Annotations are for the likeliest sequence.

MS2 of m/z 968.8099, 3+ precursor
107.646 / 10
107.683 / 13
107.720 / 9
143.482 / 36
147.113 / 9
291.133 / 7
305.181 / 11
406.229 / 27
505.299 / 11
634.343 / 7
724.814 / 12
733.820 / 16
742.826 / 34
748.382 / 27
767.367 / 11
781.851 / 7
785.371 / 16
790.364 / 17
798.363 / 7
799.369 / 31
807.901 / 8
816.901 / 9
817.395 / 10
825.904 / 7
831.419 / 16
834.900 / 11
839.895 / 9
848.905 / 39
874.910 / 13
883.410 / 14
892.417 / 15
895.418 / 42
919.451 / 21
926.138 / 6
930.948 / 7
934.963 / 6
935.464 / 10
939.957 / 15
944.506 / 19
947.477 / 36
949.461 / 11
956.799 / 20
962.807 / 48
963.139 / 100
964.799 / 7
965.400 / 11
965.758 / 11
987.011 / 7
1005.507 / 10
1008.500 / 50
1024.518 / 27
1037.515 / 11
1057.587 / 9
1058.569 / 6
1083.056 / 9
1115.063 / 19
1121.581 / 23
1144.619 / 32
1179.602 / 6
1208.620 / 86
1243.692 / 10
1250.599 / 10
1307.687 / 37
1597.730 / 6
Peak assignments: {"y1 +K": 147.113, "y3 +SA": 305.181, "y4 +T": 406.229, "y5 +V": 505.299, "y6 +E": 634.343, "y7 +N": 748.382, "y8 +M[+15.9949]": 895.418, "y9 +L": 1008.500, "y10 +L": 1121.581, "y11 +S": 1208.620, "y12 +V": 1307.687, "b12++": 742.826, "b13 +I": 1597.730, "b13++": 799.369, "b14++ +V": 848.905, "b15++ +S": 892.417, "b17++ +LL": 1005.507, "y8-CH4SO": 831.419, "y9-CH4SO": 944.506, "y10-CH4SO": 1057.587, "y11-CH4SO": 1144.619, "y12-CH4SO": 1243.692, "b12-H2O++": 733.820, "b13-H2O++": 790.364, "b14-H2O++": 839.895, "b15-H2O++": 883.410, "b16-H2O++": 939.957, "p-CH4SO+++": 947.477, "p-H2O+++": 962.807, "p-NH3+++": 963.139}
Peptide call: EFDNK[+58.0055]GVRDYAMIVSLLM[+15.9949]NEVTSAK
Estimated confidence: 55%
Alternatives: -
Measured neutral mass: 2903.408 Da

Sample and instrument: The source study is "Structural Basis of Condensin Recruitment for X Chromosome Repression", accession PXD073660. The sample derives from Caenorhabditis elegans. Recombinant proteins cross-linked with 0.5 mM BS3, cross-linked bands excised from SDS-PAGE, in-gel trypsin digest; Vanquish Neo with 50 cm µPAC Neo column, 60 min gradient; Orbitrap Ascend DDA, stepped HCD. Experimental condition: treatment: BS3 cross-linking; dose: 0.5 mM BS3; extract: in-gel trypsin digest of cross-linked bands. The proteins were cleaved with trypsin. Note that the instrument was Orbitrap Ascend.